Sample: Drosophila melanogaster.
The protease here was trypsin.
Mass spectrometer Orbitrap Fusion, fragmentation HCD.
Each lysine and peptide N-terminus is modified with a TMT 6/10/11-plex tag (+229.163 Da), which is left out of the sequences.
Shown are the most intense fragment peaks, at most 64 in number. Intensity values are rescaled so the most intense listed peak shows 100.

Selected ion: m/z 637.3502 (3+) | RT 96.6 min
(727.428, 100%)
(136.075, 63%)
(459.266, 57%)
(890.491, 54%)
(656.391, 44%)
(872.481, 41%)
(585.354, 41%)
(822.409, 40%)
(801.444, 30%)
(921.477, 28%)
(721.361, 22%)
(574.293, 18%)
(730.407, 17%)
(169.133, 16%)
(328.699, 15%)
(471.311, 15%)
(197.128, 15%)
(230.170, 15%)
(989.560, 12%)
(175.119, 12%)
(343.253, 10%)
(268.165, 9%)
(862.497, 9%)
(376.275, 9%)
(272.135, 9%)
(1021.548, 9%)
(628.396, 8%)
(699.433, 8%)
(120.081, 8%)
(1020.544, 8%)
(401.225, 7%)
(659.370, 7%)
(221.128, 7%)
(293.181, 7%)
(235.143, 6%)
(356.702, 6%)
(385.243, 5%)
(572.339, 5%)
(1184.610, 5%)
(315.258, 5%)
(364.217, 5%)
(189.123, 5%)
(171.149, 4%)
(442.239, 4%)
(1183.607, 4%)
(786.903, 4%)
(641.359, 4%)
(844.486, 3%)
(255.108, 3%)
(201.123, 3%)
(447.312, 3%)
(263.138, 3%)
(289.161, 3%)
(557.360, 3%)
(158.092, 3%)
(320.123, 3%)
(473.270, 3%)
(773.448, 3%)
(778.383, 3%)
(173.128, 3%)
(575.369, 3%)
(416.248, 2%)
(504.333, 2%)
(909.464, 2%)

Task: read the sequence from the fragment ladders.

The precursor at m/z 637.3502 with charge 3+ has a neutral mass of 1909.029 Da.

Stepping through the y ions from the C-terminus, beginning from water plus a proton (19.018):
y1 175.119: +156.101 = R
y2 289.161: +114.042 = N
y4 459.266: +170.105 = a gap that may be A + V, or G + L/I (this step gives no order)
y5 574.293: +115.027 = D
y6 721.361: +147.068 = F
y7 822.409: +101.048 = T
y8 921.477: +99.068 = V
y9 1020.544: +99.067 = V
y10 1183.607: +163.063 = Y
Last y ion to whole peptide (MH+): 726.43 = a gap of unknown composition

Take a proton (1.007) as the start and read the b series from the N-terminus:
b1 343.253: +342.246 = L/I with the terminal +229.16
b2 471.311: +128.058 = Q
b3 585.354: +114.043 = N
b4 656.391: +71.037 = A
b5 727.428: +71.037 = A
b6 890.491: +163.063 = Y
b7 989.560: +99.069 = V

Reading, N- to C-terminus: LQNAAYVVTFD[170.105 Da]NR (unresolved stretches are given as masses). I and L are not distinguished.

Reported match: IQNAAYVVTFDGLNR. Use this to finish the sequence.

GL accounts for the 170.105 gap (calc. 170.106).
Calculated mass 1909.026 Da; observed 1909.029 Da.

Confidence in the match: 99%
Identified fragments:
mz,ion
175.119,y1
289.161,y2
459.266,y4
574.293,y5
721.361,y6
822.409,y7
921.477,y8
1020.544,y9
1183.607,y10
343.253,b1
471.311,b2
585.354,b3
656.391,b4
727.428,b5
890.491,b6
989.560,b7
158.092,y1-NH3
272.135,y2-NH3
442.239,y4-NH3
872.481,b6-H2O
315.258,a1
557.360,a3
628.396,a4
699.433,a5
862.497,a6
173.128,int VT-CO
201.123,int VT
235.143,int YV-CO
263.138,int YV
320.123,int FDG
120.081,immonium F
136.075,immonium Y
230.170,intact tag
1021.548,y9 M+1
1184.610,y10 M+1